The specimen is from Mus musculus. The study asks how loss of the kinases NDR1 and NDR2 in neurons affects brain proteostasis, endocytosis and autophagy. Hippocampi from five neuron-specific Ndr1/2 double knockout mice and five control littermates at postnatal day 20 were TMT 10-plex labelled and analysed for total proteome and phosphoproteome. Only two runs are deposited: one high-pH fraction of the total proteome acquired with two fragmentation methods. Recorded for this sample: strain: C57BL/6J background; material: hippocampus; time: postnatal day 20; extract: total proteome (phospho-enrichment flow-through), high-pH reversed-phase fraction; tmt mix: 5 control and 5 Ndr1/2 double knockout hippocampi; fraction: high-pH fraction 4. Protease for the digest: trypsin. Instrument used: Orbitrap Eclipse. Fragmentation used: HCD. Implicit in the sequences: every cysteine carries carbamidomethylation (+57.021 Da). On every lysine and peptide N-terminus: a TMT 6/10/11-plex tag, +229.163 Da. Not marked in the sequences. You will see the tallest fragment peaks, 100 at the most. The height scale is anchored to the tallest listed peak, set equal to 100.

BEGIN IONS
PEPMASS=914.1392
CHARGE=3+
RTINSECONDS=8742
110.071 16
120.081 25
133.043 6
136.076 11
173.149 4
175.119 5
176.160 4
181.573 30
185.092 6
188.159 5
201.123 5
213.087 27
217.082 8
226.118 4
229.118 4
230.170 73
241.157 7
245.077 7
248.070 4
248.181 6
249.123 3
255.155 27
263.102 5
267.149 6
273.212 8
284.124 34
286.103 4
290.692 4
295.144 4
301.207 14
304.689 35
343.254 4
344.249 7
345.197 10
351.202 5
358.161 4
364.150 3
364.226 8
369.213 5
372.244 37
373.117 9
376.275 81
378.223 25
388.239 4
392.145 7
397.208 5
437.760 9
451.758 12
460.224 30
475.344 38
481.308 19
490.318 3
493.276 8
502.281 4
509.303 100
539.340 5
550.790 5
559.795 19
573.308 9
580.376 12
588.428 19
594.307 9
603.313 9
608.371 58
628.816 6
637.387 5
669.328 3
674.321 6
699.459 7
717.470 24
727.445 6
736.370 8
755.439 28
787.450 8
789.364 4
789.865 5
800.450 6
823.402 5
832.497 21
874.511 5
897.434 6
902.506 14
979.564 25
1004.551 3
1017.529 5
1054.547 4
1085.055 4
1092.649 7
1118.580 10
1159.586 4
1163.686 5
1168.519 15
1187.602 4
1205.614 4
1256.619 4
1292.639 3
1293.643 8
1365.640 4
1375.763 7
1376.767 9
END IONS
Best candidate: AAHVFFTDSCPDALFN[Deamidated]ELVK 0.99
Calculated monoisotopic mass: 2739.3984 Da | Error: -1.0 ppm | Explained intensity: 78% | Backbone bonds with an ion: 18 of 19 | Species: Mus musculus | Residues the ladder does not order: P11-D12
Fragment assignments:
509.303  b3
376.275  y1
230.170  tag ion
608.371  b4
475.344  y2
372.244  b2
304.689  b4^2
284.124  int. PDA
755.439  b5
255.155  b3^2
213.087  int. PD
378.223  b5^2
120.081  Imm-F
979.564  y6
717.470  y4
832.497  y5
588.428  y3
559.795  b8^2
481.308  a3
110.071  Imm-H
301.207  b1
902.506  b6
451.758  b6^2
580.376  a4
1118.580  b8
594.307  b9-H2O^2
373.117  int. CPD
1376.767  y10 isotope
603.313  b9^2
273.212  a1
217.082  int. TD
493.276  b7-H2O^2
245.077  int. N[Deamidated]E
1375.763  y10
344.249  a2
1092.649  y7
699.459  y4-H2O
392.145  int. FN[Deamidated]E
674.321  b10-H2O^2
727.445  a5
267.149  int. FF-CO
133.043  Imm-C(cam)
185.092  int. PD-CO
1163.686  y8
263.102  int. FN[Deamidated]
789.865  b12^2 isotope
397.208  int. PDAL
874.511  a6
550.790  b8-H2O^2
1187.602  b9-H2O
1205.614  b9
1365.640  b10
295.144  int. FF
358.161  int. N[Deamidated]EL
789.364  b12^2
248.070  int. SC
502.281  b7^2
364.150  int. FTD
249.123  int. FT